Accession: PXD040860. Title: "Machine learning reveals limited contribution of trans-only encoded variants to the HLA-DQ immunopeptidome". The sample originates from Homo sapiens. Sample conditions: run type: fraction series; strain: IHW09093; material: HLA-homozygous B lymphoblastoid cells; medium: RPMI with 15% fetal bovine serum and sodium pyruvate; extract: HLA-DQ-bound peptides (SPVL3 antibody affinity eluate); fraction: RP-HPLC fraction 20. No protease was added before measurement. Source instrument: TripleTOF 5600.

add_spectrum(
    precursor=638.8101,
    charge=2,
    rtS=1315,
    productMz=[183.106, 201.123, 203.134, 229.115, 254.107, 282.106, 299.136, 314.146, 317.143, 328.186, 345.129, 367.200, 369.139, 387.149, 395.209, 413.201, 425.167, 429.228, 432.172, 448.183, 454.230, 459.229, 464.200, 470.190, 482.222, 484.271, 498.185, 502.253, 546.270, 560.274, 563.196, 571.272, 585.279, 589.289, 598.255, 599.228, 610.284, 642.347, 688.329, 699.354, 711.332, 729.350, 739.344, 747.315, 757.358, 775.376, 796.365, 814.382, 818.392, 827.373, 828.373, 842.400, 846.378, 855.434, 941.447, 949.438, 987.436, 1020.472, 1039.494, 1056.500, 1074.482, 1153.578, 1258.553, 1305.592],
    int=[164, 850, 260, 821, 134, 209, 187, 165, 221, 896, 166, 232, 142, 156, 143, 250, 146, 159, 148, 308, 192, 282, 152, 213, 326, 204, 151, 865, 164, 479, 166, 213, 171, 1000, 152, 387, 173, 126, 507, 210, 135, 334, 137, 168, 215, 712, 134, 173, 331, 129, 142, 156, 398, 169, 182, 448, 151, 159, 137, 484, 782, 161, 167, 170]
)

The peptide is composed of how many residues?
Residues: 12.

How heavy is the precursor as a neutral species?
The m/z less the proton mass (1.00728), all multiplied by 2, is 1275.606 Da.

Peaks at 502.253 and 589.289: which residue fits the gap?
A residue mass of 87.032, that of serine (S), matches the observed gap of 87.036.

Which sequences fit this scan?
DIVMTQSPDSLA
Confidence in the match: 99%

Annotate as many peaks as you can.
a2 201.123
y2 203.134
b2 229.115
int. TQS-H2O 299.136
int. TQS 317.143
b3 328.186
int. SPDS 387.149
int. PDSL 413.201
int. MTQS 448.183
b4 459.229
y5 502.253
b5 560.274
y6-H2O 571.272
y6 589.289
b6 688.329
y7-H2O 699.354
b7-H2O 757.358
b7 775.376
y8 818.392
y9 949.438
b9 987.436
b10-H2O 1056.500
b10 1074.482

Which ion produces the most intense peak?
The ion y6 accounts for m/z 589.289: the last 6 residues (SPDSLA), charge 1+.

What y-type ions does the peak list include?
y2, y5, y6, y8 and y9.

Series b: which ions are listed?
b2, b3, b4, b5, b6, b7, b9 and b10.